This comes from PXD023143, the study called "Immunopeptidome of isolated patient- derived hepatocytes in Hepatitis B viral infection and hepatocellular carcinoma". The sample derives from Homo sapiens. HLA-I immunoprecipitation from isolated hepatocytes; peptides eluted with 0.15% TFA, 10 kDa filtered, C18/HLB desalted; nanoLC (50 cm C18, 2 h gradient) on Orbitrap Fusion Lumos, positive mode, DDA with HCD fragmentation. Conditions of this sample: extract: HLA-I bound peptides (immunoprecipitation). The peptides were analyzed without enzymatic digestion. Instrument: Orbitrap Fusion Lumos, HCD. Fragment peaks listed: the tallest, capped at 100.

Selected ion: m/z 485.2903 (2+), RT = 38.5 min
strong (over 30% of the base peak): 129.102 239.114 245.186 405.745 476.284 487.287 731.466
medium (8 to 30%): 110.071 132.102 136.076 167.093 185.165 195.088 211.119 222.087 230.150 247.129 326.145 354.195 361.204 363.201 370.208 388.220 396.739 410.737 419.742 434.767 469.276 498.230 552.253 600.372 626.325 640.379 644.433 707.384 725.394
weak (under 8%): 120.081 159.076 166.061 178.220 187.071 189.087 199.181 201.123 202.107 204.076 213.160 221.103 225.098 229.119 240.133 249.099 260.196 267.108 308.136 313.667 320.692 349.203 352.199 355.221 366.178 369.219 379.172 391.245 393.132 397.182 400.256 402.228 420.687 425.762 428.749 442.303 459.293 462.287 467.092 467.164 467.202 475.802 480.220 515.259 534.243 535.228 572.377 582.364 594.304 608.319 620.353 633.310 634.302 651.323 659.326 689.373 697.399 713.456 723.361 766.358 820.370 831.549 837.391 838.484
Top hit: THSATKVLI
Chance of being right: 99%
Modified residues: none
Formula: C43H76N12O13
Monoisotopic mass: 968.5655 Da
Precursor error: +0.6 ppm
Bonds covered: 8 of 8
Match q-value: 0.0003
From protein: C-Jun-amino-terminal kinase-interacting protein 4 (SPAG9, O60271)
Protein's organism: Homo sapiens
Neutral mass: 968.566 Da
Residues the ladder does not order: none
Annotation: 110.071 immonium H, 132.102 y1, 159.076 SA internal, 185.165 VL-CO internal, 211.119 a2, 213.160 VL internal, 221.103 b2-H2O, 225.098 HS internal, 230.150 TK internal, 239.114 b2, 245.186 y2, 308.136 b3-H2O, 313.667 b6++, 326.145 b3, 354.195 b7-H2O++, 363.201 b7++, 379.172 b4-H2O, 388.220 SATK internal, 397.182 b4, 400.256 ATKV internal, 410.737 b8-H2O++, 419.742 b8++, 425.762 y8-H2O++, 434.767 y8++, 442.303 TKVL internal, 476.284 prec-H2O++, 480.220 b5-H2O, 498.230 b5, 608.319 b6-H2O, 626.325 b6, 644.433 y6, 697.399 a7, 707.384 b7-H2O, 713.456 y7-H2O, 725.394 b7, 731.466 y7, 838.484 b8